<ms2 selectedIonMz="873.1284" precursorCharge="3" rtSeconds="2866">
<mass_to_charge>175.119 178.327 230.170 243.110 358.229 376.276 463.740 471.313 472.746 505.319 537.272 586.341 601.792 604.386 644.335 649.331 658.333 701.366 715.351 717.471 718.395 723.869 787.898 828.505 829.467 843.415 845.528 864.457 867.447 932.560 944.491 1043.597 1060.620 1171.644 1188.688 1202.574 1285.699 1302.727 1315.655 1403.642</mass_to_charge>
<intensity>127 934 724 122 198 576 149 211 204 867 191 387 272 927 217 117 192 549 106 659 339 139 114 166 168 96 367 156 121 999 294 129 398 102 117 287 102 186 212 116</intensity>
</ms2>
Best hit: QLDDK(tmt)DEEINQQSQLVEK(tmt), 99%
Mods: a TMT 6/10/11-plex tag on K5 and a TMT 6/10/11-plex tag on K18 | Molecular formula: C105[13C]8H187N27[15N]2O41 | Mass error: -0.6 ppm | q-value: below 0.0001 | Organism: Homo sapiens
Fragment matches: 932.56: y6+ | 604.39: y3+ | 505.32: y2+ | 230.17: whole tag | 717.47: y4+ | 376.28: y1+ | 1060.62: y7+ | 845.53: y5+ | 944.49: b6+ | 1202.57: b8+ | 601.79: b8++ | 1315.66: b9+ | 472.75: b6++ | 658.33: b9++ | 537.27: b7++ | 1302.73: y9+ | 829.47: b5+ | 828.51: y5-NH3+ | 463.74: b6-H2O++ | 1043.60: y7-NH3+ | 243.11: NQ internal | 867.45: precursor-NH3+++ | 1188.69: y8+ | 649.33: b9-H2O++ | 715.35: b10++ | 1285.70: y9-NH3+ | 1171.64: y8-NH3+ | 843.42: b12++

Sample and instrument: Species sampled: Homo sapiens. Sample details: material: cultured cells. The protein sample was treated with trypsin for digestion. The measurements used Orbitrap Fusion Lumos as the mass spectrometer and HCD for fragmentation.